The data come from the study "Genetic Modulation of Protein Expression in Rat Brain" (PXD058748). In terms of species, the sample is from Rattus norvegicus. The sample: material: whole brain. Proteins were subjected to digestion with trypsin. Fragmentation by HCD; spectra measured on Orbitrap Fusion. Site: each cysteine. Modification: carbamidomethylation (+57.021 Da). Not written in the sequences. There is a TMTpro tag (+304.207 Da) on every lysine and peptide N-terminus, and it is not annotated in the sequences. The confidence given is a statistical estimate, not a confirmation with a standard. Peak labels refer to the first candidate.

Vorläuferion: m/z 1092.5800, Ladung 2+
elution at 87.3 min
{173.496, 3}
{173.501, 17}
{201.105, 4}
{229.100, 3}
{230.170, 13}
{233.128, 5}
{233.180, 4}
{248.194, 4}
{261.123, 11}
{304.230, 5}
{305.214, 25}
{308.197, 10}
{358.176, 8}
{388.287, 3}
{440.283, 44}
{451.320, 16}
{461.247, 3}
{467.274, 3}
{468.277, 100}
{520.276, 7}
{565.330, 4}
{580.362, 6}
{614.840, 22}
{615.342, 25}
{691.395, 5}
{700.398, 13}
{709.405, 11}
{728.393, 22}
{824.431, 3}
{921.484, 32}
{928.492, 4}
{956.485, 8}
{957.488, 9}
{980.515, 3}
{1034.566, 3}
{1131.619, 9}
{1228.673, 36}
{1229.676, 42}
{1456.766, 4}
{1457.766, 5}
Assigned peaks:
451.320,y1 +K
580.362,y2 +E
709.405,y3 +E
824.431,y4 +D
921.484,y5 +P
1034.566,y6 +L
1131.619,y7 +P
1228.673,y8 +P
614.840,y8^2
1456.766,y10 +PM
468.277,b1 +Y
565.330,b2 +P
728.393,b3 +Y
956.485,b5 +PM
691.395,y3-H2O
440.283,a1
700.398,a3
928.492,a5
201.105,internal PM-CO
229.100,internal PM
233.128,internal PY-CO
261.123,internal PY
308.197,internal PPL
358.176,internal PYP
520.276,internal PPLPD
305.214,whole tag
615.342,y8^2 isotope
957.488,b5 isotope
1229.676,y8 isotope
1457.766,y10 isotope
Suggested sequence: YPYPMPPLPDEEK
Estimated probability: 99%
Modifications: only the fixed ones; Chemical formula: C90[13C]14H156N16[15N]4O28S; Precursor error: -0.7 ppm; Explained intensity: 89%; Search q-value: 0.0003; Taxon: Rattus norvegicus; Order taken from the database: P4-M5